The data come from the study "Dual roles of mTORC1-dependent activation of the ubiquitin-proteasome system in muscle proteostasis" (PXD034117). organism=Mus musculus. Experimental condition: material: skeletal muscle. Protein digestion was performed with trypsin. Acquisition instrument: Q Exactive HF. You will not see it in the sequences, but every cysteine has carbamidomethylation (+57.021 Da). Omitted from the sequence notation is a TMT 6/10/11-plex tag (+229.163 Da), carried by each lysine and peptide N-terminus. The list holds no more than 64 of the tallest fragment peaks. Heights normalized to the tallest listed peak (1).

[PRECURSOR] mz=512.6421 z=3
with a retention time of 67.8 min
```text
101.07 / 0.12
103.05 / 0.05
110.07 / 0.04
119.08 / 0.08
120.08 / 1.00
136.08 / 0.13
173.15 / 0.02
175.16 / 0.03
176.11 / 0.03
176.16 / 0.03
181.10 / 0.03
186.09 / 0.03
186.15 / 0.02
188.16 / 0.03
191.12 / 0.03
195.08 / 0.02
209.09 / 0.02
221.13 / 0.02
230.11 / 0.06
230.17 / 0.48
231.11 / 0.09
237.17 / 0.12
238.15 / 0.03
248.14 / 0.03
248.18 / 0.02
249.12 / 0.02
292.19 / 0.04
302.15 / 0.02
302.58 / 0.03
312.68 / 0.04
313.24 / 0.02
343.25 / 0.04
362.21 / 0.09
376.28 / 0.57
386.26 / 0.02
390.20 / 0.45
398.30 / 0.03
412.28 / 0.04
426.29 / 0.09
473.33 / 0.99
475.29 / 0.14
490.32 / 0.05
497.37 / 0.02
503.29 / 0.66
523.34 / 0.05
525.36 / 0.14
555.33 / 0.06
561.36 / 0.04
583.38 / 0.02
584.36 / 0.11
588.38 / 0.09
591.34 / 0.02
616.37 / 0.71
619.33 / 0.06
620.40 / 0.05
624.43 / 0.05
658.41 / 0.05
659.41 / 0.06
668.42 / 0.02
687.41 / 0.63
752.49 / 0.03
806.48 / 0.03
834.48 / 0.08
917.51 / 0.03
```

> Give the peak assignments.
101.07 [immonium Q], 120.08 [immonium F], 221.13 [int(FT-CO)], 230.11 [int(TQ)], 230.17 [intact tag], 231.11 [int(FT-H2O)], 237.17 [y2++], 249.12 [int(FT)], 362.21 [a1], 376.28 [y1], 390.20 [b1], 473.33 [y2], 475.29 [a2], 503.29 [b2], 583.38 [y3-H2O], 584.36 [y3-NH3], 588.38 [a3], 616.37 [b3], 659.41 [a4], 687.41 [b4], 806.48 [a5], 834.48 [b5], 917.51 [b6-H2O]

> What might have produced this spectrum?
CLLAFTQPK
Confidence in the match: near certain, 99%

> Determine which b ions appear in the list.
b1, b2, b3, b4 and b5.